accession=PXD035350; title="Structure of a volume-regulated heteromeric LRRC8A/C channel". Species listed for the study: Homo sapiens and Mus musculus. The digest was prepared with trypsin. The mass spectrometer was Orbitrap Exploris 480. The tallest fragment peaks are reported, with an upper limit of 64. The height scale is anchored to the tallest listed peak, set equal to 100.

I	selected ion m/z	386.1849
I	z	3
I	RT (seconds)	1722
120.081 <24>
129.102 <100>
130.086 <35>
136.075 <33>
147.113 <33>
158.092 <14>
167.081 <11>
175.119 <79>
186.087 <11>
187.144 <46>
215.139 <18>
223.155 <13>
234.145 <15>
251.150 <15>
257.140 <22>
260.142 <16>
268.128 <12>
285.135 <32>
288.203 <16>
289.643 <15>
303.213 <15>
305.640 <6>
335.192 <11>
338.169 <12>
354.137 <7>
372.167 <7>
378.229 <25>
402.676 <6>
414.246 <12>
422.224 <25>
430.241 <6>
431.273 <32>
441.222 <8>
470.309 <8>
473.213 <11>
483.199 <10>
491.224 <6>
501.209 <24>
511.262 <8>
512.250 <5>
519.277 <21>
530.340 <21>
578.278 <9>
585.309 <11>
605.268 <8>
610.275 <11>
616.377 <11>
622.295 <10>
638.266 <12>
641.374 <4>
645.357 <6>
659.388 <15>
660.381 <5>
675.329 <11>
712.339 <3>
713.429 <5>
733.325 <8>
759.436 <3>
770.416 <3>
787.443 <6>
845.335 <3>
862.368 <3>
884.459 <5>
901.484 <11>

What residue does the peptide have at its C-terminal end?
It is lysine (K).

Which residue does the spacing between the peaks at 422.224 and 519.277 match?
The residue matching the gap of 97.053 is proline (P), residue mass 97.053.

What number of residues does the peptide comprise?
Length: 10 residues.

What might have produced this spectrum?
HFSEHPSTSK
Probability correct: 99%

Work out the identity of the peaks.
120.081: imm F, 129.102: y1-H2O, 130.086: y1-NH3, 147.113: y1, 234.145: y2, 257.140: a2, 260.142: y5^2+, 285.135: b2, 335.192: y3, 354.137: int. SEH, 372.167: b3, 402.676: b7-H2O^2+, 422.224: y4, 473.213: a4, 483.199: b4-H2O, 501.209: b4, 519.277: y5, 610.275: a5, 638.266: b5

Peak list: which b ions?
b2, b3, b4 and b5.

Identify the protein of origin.
17S U2 SnRNP complex component HTATSF1 (HTATSF1, O43719, Homo sapiens), residues 401 to 410.

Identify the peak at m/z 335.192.
Peak at m/z 335.192, assigned y3: the last 3 residues (TSK), charge 1+.

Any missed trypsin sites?
None were missed.